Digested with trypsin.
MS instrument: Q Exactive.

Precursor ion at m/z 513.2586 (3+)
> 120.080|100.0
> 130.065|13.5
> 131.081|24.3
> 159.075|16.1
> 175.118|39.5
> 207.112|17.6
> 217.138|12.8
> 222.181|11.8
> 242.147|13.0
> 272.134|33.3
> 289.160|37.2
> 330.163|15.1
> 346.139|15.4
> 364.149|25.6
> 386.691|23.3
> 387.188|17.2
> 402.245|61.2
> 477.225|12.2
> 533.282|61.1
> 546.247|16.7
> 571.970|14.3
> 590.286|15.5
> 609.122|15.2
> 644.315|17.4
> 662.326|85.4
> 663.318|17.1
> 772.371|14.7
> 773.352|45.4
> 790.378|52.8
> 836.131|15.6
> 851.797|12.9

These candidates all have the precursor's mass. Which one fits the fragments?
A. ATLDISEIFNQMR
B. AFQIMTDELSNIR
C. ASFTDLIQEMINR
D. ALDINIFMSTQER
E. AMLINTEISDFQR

Result: C, ASFTDLIQEMINR. A count of matched b and y ions gives 1 for A, 2 for B, 7 for C, 1 for D and 1 for E.

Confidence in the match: 99%
Labelled peaks: 120.080 is imm(F), 662.326 is y(5), 402.245 is y(3), 533.282 is y(4), 790.378 is y(6), 773.352 is y(6)-NH3, 175.118 is y(1), 289.160 is y(2), 272.134 is y(2)-NH3, 364.149 is int. FTD, 131.081 is a(2), 386.691 is y(6)-H2O^2, 644.315 is y(5)-H2O, 159.075 is b(2), 346.139 is int. FTD-H2O, 330.163 is int. TDL, 772.371 is y(6)-H2O, 242.147 is int. IQ